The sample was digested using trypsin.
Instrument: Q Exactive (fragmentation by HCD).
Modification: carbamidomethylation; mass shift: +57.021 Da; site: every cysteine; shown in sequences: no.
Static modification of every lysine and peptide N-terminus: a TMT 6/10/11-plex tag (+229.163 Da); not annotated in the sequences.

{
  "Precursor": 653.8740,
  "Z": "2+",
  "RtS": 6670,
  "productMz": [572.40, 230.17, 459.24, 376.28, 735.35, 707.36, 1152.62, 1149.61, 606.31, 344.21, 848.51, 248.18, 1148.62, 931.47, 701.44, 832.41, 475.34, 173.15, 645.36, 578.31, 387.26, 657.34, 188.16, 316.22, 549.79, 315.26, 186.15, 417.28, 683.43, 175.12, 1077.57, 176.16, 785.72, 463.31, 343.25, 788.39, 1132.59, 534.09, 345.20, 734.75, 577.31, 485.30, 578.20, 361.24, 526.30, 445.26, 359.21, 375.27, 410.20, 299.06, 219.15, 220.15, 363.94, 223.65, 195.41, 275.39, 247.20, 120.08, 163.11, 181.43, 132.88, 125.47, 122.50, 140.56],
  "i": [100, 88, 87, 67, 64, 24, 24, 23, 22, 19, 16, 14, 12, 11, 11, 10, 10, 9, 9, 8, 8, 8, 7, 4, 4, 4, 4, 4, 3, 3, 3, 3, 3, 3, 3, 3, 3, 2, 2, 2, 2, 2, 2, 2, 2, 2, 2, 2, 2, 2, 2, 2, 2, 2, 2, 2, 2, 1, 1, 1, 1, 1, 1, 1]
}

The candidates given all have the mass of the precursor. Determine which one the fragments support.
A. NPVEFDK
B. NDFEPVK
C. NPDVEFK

NDFEPVK (B). Counting the matched b and y ions gives 3 for A, 11 for B and 3 for C.

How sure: confident, 99%
Labelled peaks: 120.08 is immonium F | 230.17 is cleaved tag | 316.22 is a(1) | 344.21 is b(1) | 376.28 is y(1) | 459.24 is b(2) | 475.34 is y(2) | 572.40 is y(3) | 578.31 is a(3) | 606.31 is b(3) | 645.36 is parent-NH3++ | 683.43 is y(4)-H2O | 701.44 is y(4) | 707.36 is a(4) | 735.35 is b(4) | 832.41 is b(5) | 848.51 is y(5) | 931.47 is b(6)